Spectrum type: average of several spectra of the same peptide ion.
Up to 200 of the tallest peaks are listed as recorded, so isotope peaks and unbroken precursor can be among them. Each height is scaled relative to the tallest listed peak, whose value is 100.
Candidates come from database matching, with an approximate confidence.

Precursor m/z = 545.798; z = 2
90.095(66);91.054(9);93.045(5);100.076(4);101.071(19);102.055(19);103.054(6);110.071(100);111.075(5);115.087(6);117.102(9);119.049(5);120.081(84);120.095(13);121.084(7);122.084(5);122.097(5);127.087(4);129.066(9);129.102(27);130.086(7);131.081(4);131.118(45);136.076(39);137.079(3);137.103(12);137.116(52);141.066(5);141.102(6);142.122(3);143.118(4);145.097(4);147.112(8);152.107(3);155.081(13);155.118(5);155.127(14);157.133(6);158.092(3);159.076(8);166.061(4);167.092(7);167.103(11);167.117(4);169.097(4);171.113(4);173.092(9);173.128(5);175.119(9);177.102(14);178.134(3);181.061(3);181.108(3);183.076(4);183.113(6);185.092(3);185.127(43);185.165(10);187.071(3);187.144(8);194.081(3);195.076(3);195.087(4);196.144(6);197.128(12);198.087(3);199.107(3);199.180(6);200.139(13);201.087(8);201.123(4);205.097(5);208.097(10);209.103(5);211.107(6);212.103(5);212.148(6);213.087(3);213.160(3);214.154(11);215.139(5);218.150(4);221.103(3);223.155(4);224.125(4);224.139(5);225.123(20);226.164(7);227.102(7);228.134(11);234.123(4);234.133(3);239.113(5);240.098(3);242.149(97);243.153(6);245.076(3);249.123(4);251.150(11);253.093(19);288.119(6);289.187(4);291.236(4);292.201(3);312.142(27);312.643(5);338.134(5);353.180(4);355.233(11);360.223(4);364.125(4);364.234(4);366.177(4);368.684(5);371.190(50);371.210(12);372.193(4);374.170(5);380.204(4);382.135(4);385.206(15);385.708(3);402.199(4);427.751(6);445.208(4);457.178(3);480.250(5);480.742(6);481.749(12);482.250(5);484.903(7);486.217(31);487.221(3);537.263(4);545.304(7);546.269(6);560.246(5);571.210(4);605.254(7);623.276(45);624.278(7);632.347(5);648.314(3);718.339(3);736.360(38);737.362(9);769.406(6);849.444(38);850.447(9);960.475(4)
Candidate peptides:
* LQLLHDEGR[Label:13C(6)15N(4)] (prob. 99%)
Modifications: a heavy SILAC label on R9 | Monoisotopic mass: 1089.5806 Da | Intensity explained: 40% | Bond coverage: 7 of 8 | Species: Escherichia coli
Matched peaks:
110.07,immonium H
242.15,b(2)
371.19,y(3)
623.28,y(5)
185.13,y(1)
849.44,b(7)
736.36,y(6)
486.22,y(4)
312.14,y(5)^2
225.12,b(2)-17
101.07,immonium Q
102.06,immonium E
355.23,b(3)
214.15,a(2)
850.45,b(7)+i
737.36,y(6)+i
624.28,y(5)+i
243.15,b(2)+i
480.74,y(8)-17^2
480.25,y(8)-18^2
224.14,b(2)-18
111.08,immonium H+i
312.64,y(5)^2+i
368.68,y(6)^2
960.48,y(8)-17
353.18,y(3)-18
364.23,internal-LLH
382.14,internal-HDE
364.13,internal-HDE-18
167.12,y(1)-18
372.19,y(3)+i
366.18,internal-LHD
487.22,y(4)+i

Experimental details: This sample is of Escherichia coli origin. Fragment ions were generated by HCD.